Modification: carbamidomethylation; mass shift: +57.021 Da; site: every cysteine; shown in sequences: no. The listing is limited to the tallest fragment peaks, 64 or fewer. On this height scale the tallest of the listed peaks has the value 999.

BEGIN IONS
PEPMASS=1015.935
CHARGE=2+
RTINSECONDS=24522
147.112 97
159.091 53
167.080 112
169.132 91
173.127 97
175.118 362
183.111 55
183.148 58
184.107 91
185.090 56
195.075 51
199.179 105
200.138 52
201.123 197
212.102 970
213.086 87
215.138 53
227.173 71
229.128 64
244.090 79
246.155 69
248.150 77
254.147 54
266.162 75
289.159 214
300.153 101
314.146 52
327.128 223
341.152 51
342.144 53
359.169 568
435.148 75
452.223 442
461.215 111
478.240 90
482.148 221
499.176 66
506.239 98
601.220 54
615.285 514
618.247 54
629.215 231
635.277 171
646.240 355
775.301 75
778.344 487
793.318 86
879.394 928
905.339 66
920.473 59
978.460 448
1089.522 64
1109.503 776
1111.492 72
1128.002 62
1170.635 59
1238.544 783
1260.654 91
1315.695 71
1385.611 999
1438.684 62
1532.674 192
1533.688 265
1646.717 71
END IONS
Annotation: 173.13 int VT-CO, 175.12 y1, 183.11 int VT-H2O, 184.11 int PN-CO, 185.09 int DP-CO, 201.12 int VT, 212.10 int PN, 213.09 int DP, 289.16 y2, 327.13 int DPN, 359.17 int PNF, 452.22 y3, 482.15 b5-NH3, 499.18 b5, 506.24 int PNFF, 615.29 y4, 618.25 a6, 629.22 b6-NH3, 635.28 int PNFFE, 646.24 b6, 775.30 b7-H2O, 778.34 y5, 793.32 b7, 879.39 y6, 978.46 y7, 1109.50 y8, 1238.54 y9, 1385.61 y10, 1532.67 y11, 1533.69 y11 isotope, 1646.72 y12
Sequences that fit:
- GDDPNFFEMVTYYYNR	secure, 99%
Chemical formula: C93H123N21O29S
Share of listed intensity explained: 81%
Cleavages seen: 12 of 15
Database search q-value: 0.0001
From protein: Glutamate dehydrogenase (TRIADDRAFT_36699, B3SB32)
Neutral mass: 2029.855 Da

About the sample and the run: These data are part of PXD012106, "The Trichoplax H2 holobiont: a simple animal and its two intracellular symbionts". The material is from Trichoplax sp. H2. Conditions of this sample: material: whole animals. Proteins were subjected to digestion with trypsin. MS2 spectra: HCD, acquired on Q Exactive.